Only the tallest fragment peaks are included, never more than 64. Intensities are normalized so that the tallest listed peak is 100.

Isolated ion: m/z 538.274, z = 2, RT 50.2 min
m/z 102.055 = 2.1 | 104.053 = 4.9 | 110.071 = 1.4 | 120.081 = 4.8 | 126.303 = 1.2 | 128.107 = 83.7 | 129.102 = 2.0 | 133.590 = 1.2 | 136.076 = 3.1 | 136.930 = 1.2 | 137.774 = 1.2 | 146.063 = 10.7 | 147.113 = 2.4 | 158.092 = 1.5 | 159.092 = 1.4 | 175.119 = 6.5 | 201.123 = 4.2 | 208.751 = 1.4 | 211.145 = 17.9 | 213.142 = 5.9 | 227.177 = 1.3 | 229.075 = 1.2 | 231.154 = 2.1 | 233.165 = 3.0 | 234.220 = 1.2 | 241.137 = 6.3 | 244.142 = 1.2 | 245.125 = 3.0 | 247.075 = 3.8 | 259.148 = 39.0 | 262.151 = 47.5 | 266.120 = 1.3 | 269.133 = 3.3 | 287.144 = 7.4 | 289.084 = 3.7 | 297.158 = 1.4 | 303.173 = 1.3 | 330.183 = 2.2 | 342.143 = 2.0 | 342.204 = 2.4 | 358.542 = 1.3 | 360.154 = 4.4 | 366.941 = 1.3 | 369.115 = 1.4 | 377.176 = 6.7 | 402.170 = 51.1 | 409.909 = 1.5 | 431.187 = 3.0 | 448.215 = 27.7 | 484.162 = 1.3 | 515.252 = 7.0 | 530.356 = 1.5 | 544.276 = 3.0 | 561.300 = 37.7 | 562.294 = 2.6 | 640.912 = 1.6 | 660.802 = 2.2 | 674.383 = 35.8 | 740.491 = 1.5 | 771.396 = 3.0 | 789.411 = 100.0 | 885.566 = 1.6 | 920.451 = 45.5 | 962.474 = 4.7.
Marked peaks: 104.053 M immonium; 128.107 a1; 158.092 y1-NH3; 175.119 y1; 227.177 internal LL; 244.142 y2-H2O; 245.125 y2-NH3; 247.075 internal MD; 259.148 a2; 262.151 y2; 269.133 b2-H2O; 287.144 b2; 342.204 internal DLL; 360.154 y3-NH3; 377.176 y3; 402.170 b3; 431.187 y4-NH3; 448.215 y4; 515.252 b4; 544.276 y5-NH3; 561.300 y5; 674.383 y6; 771.396 y7-H2O; 789.411 y7; 920.451 y8
Possible sequences:
#1 [+42.0106]-LMDLLADSR	confident
Modifications: acetylation on the N-terminus | Monoisotopic mass: 1074.5379 Da | Matched intensity: 83% | Bonds covered: 8 of 8 | Protein match: General vesicular transport factor p115 (USO1, O60763) | Protein positions: 171-179 | Organism: Homo sapiens | Stretches of unproven order: none

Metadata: The material is from Homo sapiens. The protein sample was treated with trypsin for digestion. Dissociation method: HCD.